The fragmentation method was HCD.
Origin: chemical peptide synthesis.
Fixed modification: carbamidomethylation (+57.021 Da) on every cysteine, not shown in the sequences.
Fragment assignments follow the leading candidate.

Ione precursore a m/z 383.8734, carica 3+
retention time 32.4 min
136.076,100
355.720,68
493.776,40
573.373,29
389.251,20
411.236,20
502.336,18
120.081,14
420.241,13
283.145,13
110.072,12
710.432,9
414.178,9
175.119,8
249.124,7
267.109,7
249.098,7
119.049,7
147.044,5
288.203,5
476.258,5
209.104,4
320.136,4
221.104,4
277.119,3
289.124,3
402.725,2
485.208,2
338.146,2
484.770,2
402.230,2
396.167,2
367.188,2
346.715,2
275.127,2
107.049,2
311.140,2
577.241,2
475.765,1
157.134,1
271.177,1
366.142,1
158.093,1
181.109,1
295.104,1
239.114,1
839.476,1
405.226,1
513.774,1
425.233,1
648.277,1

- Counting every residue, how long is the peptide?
  9 residues.

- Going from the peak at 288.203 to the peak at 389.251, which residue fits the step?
  The observed gap, 101.048, agrees with the residue mass of threonine (T), 101.048.

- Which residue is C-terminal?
  R, arginine.

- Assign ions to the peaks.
  - y1, 175.119
- y2, 288.203
- y3, 389.251
- y4, 502.336
- y5, 573.373
- y6, 710.432
- y6++, 355.720
- y7, 839.476
- y7++, 420.241
- y8++, 493.776
- b2, 311.140
- b4, 577.241
- b4++, 289.124
- b5, 648.277
- y1-NH3, 158.093
- y2-NH3, 271.177
- y6-H2O++, 346.715
- y7-H2O++, 411.236
- y8-H2O++, 484.770
- a2, 283.145
- HA-CO internal, 181.109
- HA internal, 209.104
- EH-CO internal, 239.114
- EH-H2O internal, 249.098
- FE-CO internal, 249.124
- EH internal, 267.109
- FE internal, 277.119
- EHA-H2O internal, 320.136
- EHA internal, 338.146
- FEH-H2O internal, 396.167
- FEH internal, 414.178
- imm H, 110.072
- imm F, 120.081
- imm Y, 136.076

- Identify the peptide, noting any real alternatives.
    YFEHALTLR | high, 99%

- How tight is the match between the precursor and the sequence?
  The expected m/z is 383.8732, making the error +0.5 ppm.

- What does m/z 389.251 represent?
  You are looking at y3 at m/z 389.251, which corresponds to the last 3 residues (TLR), charge 1+.

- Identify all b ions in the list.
  b2, b4 and b5.